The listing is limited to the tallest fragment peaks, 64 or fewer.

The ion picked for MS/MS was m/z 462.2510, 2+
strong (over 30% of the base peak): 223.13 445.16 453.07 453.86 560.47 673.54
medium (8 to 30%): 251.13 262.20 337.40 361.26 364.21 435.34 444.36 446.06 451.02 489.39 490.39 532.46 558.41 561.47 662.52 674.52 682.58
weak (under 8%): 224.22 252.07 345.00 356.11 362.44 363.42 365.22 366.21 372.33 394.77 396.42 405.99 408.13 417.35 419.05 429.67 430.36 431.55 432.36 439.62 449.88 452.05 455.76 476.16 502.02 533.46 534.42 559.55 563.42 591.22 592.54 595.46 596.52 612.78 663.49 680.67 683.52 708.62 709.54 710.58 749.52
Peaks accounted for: {"262.20": "y2 +SR", "361.26": "y3 +V", "489.39": "y4 +Q", "560.47": "y5 +A", "673.54": "y6 +L", "337.40": "y6²⁺", "251.13": "b2 +SY", "364.21": "b3 +L", "435.34": "b4 +A", "563.42": "b5 +Q", "662.52": "b6 +V", "749.52": "b7 +S", "417.35": "b4-H2O", "223.13": "a2", "453.07": "p-H2O²⁺", "362.44": "y3 isotope", "365.22": "b3 isotope", "490.39": "y4 isotope", "561.47": "y5 isotope", "663.49": "b6 isotope", "674.52": "y6 isotope"}
Candidate: SYLAQVSR - secure, 99%
Modifications: none; Calculated monoisotopic mass: 922.4872 Da; Precursor mass error: +0.2 ppm; Explained intensity: 56%; Backbone bonds with an ion: 6 of 7

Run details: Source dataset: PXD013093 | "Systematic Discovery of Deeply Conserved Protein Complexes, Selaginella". The origin of the sample is Selaginella moellendorffii. Recorded for this sample: run type: fraction series; material: green tissue; extract: native protein extract, size exclusion chromatography; fraction: SEC fraction 05. Protein digestion was performed with trypsin. Tandem mass spectra were obtained on Orbitrap Fusion Lumos. Fragments were measured at unit resolution, so match them within 0.5 m/z.